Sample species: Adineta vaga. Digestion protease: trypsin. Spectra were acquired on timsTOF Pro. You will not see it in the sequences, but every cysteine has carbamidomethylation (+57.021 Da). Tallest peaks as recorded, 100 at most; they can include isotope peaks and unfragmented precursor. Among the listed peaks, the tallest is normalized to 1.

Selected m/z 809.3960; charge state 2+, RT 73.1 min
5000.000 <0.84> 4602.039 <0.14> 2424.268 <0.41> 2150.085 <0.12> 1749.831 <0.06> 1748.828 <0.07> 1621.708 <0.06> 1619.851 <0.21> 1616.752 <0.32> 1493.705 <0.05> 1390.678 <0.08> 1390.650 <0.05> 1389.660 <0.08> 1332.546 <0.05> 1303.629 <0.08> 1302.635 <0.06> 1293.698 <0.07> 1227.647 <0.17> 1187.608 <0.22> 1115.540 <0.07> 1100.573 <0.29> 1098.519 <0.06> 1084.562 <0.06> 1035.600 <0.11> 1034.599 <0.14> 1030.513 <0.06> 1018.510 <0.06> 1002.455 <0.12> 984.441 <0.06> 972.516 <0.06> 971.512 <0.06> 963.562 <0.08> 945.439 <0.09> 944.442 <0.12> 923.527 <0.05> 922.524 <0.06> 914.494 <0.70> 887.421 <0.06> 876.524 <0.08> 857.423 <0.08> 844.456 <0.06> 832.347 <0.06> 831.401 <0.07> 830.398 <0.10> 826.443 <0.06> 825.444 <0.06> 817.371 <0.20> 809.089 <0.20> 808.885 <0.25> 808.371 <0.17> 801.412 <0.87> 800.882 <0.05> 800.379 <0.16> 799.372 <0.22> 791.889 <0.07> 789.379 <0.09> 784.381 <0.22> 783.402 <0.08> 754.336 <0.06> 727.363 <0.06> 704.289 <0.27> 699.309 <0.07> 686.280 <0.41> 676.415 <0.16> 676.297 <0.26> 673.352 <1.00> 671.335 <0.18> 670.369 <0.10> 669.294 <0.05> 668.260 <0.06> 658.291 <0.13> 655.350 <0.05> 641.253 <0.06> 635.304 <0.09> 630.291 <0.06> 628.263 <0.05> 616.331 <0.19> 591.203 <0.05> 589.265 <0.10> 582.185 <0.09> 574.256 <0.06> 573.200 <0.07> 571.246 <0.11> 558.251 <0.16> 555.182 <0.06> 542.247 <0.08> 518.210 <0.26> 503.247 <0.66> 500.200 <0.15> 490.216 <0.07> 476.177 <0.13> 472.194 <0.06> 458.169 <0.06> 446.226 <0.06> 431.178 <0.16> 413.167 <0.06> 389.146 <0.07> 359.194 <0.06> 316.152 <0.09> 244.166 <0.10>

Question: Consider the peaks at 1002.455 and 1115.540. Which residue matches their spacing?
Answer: The interval measures 113.085 and matches leucine or isoleucine (L/I), residue mass 113.084.

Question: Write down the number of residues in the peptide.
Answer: Number of residues: 15.

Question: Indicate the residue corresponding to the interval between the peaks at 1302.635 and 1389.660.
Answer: The separation is 87.025, consistent with serine (S) at residue mass 87.032.

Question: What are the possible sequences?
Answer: DISDSWLQGIGSDPK
Chance of being right: 99%
Other candidates: nothing close

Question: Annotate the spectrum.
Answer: y7 at 673.352, y8 at 801.412, y9 at 914.494, y5 at 503.247, b6-H2O at 686.280, y10 at 1100.573, b6 at 704.289, a6 at 676.297, b5 at 518.210, b7-H2O at 799.372, y11 at 1187.608, y8-NH3 at 784.381, b7 at 817.371, y6 at 616.331, b4 at 431.178, b7-H2O iso1 at 800.379, b5-H2O at 500.200, internal SDSW at 476.177, b9 at 1002.455, y2 at 244.166, a7 at 789.379, b3 at 316.152, y13 at 1389.660, y12 iso1 at 1303.629, y8-H2O at 783.402, internal DSW at 389.146, a5 at 490.216, b10 at 1115.540, y3 at 359.194, y12 at 1302.635, b4-H2O at 413.167, b9-H2O at 984.441, b10-NH3 at 1098.519, y4 at 446.226

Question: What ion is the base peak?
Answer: The ion y7 gives the peak at m/z 673.352; it corresponds to the last 7 residues (GIGSDPK), charge 1+.

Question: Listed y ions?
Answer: y2, y3, y4, y5, y6, y7, y8, y9, y10, y11, y12 and y13.

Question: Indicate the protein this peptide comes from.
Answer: Uncharacterized protein (EDS130_LOCUS7456, A0A816CFG9, Adineta ricciae), residues 418 to 432 (not unique: other genes encoding it, 8).